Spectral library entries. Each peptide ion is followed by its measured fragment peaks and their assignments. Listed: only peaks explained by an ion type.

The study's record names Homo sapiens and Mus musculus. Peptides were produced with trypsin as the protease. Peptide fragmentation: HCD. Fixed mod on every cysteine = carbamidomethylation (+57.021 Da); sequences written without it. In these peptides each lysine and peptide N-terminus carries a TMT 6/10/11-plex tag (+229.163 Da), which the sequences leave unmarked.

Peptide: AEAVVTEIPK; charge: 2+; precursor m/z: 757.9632
230.170 | 69.82 [cleaved tag]
273.212 | 8.41 [a(1)]
301.207 | 12.57 [b(1)]
376.276 | 26.56 [y(1)]
402.255 | 6.38 [a(2)]
430.250 | 28.39 [b(2)]
473.328 | 100.00 [y(2)]
501.288 | 35.03 [b(3)]
572.361 | 7.92 [a(4)]
586.413 | 11.40 [y(3)]
600.357 | 39.45 [b(4)]
671.432 | 2.69 [a(5)]
699.425 | 24.24 [b(5)]
715.455 | 4.30 [y(4)]
782.459 | 4.36 [b(6)-18]
800.471 | 13.13 [b(6)]
816.503 | 11.75 [y(5)]
901.521 | 4.62 [a(7)]
911.504 | 12.89 [b(7)-18]
915.572 | 10.21 [y(6)]
929.515 | 31.98 [b(7)]
1042.599 | 17.26 [b(8)]
1085.679 | 2.73 [y(8)]
How sure: confident, 99%

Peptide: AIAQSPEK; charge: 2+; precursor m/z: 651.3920
230.170 | 100.00 [cleaved tag]
273.212 | 14.04 [a(1)]
301.207 | 32.13 [b(1)]
376.275 | 32.79 [y(1)]
386.297 | 7.56 [a(2)]
414.292 | 19.30 [b(2)]
485.327 | 13.85 [b(3)]
487.305 | 8.17 [y(2)-18]
585.393 | 3.24 [a(4)]
602.370 | 27.23 [y(3)]
613.387 | 17.44 [b(4)]
642.391 | 2.83 [parent-18^2]
642.881 | 4.86 [parent-17^2]
682.406 | 2.76 [b(5)-18]
689.402 | 17.68 [y(4)]
700.418 | 11.54 [b(5)]
800.439 | 3.00 [y(5)-17]
817.464 | 3.17 [y(5)]
888.496 | 9.70 [y(6)]
926.508 | 4.59 [b(7)]
1001.581 | 5.36 [y(7)]
How sure: confident, 99%